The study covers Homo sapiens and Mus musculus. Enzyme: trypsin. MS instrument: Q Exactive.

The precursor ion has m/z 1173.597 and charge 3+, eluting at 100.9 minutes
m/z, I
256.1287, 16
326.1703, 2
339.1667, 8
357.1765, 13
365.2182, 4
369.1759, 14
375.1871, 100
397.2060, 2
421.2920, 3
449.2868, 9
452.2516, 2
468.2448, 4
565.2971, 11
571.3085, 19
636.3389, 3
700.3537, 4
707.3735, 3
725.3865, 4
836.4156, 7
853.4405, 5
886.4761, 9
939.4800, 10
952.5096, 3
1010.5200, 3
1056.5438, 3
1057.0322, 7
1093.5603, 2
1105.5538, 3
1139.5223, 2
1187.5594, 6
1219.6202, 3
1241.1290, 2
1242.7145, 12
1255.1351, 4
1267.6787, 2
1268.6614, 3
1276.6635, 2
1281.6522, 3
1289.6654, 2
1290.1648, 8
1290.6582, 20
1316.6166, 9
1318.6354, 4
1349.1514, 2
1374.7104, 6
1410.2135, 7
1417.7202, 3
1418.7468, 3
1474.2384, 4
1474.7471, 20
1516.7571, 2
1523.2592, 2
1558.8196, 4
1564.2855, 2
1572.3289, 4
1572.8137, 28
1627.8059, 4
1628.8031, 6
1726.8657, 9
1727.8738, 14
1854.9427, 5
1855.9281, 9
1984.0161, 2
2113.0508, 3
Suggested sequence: VLVHPPQDGEDEPTLVQ[+0.9840]KEPVEAAPAAEPVPAST
How sure: 85%
Modified residues: deamidation on Q17
Formula: C155H244N38O55
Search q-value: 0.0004
Protein: ATP-dependent Clp protease proteolytic subunit, mitochondrial (CLPP, Q16740)
Protein positions: 244-277
Neutral mass: 3517.769 Da
Peak annotations:
mz,ion
256.1287,internal-PAS
326.1703,internal-EPV
357.1765,y4-H2O
365.2182,internal-PVPA
369.1759,internal-EAAP
375.1871,y4
421.2920,a4
449.2868,b4
452.2516,internal-PVPAS
468.2448,internal-PVEAA
565.2971,internal-PVEAAP
571.3085,y6
700.3537,y7
886.4761,b8
939.4800,y10
1010.5200,y11
1057.0322,b19 2+
1093.5603,y22-NH3 2+
1105.5538,b20 2+
1187.5594,b11
1219.6202,b22 2+
1255.1351,b23 2+
1281.6522,b24-H2O 2+
1290.6582,b24 2+
1316.6166,b12
1374.7104,b26 2+
1410.2135,b27 2+
1474.7471,b28 2+
1523.2592,b29 2+
1564.2855,b30-NH3 2+
1572.8137,b30 2+
1627.8059,b15
1628.8031,b15 13C
1726.8657,b16
1727.8738,b16 13C
1855.9281,b17
1984.0161,b18
2113.0508,b19